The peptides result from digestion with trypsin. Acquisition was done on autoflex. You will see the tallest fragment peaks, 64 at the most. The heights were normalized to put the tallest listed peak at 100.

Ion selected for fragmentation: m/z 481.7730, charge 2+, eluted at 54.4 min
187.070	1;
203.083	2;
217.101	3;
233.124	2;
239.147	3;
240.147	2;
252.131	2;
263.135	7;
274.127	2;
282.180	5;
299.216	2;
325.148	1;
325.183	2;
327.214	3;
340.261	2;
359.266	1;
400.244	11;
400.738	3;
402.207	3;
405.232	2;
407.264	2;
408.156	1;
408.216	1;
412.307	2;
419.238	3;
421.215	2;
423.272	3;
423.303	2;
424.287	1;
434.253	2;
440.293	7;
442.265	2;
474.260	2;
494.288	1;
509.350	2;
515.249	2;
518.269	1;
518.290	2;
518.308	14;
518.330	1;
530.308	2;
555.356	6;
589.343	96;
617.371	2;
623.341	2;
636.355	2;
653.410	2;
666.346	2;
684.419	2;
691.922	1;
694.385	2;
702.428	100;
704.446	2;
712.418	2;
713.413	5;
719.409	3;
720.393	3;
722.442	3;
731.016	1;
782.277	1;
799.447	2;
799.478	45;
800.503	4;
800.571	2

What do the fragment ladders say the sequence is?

A neutral mass of 961.531 Da follows from the precursor at m/z 481.7730 with charge 2+.

y series, read from the C-terminus, beginning at water plus a proton (19.018):
y2 263.135: +244.117 = possibly F + P, or L/I + M (order not shown)
y3 419.238: +156.103 = R
y4 518.308: +99.070 = V
y5 589.343: +71.035 = A
y6 702.428: +113.085 = L/I
y7 799.478: +97.050 = P
Remainder from the last y ion to MH+: 163.06 = Y

Result: YPLAVR[gap 244.117], incomplete where a mass is shown. L = Leu or Ile.

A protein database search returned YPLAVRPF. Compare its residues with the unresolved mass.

244.117: PF, 244.121 by calculation
The peptide's calculated mass is 961.539 Da.

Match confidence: 99%
Assigned peaks: [(233.124, "a(2)"), (263.135, "y(2)"), (282.180, "internal-PLA"), (327.214, "internal-AVR"), (400.244, "y(7)^2+"), (402.207, "y(3)-17"), (419.238, "y(3)"), (440.293, "internal-LAVR"), (518.308, "y(4)"), (589.343, "y(5)"), (702.428, "y(6)"), (799.478, "y(7)")]